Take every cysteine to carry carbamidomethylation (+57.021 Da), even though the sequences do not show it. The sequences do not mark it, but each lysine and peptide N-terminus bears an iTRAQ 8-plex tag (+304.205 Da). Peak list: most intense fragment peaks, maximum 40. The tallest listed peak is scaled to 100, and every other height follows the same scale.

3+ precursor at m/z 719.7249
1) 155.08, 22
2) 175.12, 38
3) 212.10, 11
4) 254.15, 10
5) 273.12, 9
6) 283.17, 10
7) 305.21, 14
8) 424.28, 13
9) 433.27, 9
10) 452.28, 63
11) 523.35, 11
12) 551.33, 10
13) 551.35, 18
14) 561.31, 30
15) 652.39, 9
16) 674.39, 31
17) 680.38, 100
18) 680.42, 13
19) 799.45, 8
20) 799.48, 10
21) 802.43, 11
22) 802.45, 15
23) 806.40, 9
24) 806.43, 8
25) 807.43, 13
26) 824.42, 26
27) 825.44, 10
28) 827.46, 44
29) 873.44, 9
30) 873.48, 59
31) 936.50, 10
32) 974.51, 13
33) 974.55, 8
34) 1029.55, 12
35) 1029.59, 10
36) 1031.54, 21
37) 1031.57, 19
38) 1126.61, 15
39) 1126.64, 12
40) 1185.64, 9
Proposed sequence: FVEFFGPGVAQLSIADR (99%)
Monoisotopic mass: 2156.1573 Da
Intensity explained: 73%
Cleavages seen: 13 of 16
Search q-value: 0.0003
Taxon: Felis catus
Neutral mass: 2156.153 Da
Fragment matches: 155.08 int. GP; 175.12 y1; 212.10 int. GPG; 254.15 int. PGV; 273.12 y2-NH3; 305.21 whole tag; 424.28 a1; 452.28 b1; 523.35 a2; 551.35 b2; 561.31 y5; 652.39 a3; 674.39 y6; 680.38 b3; 802.45 y7; 827.46 b4; 873.48 y8; 974.51 b5; 1029.55 y10; 1031.54 b6; 1126.61 y11; 1185.64 b8

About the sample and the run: organism=Felis catus. Sample details: time: 7 days post-infection. Protease: trypsin. Data were collected on TripleTOF 5600.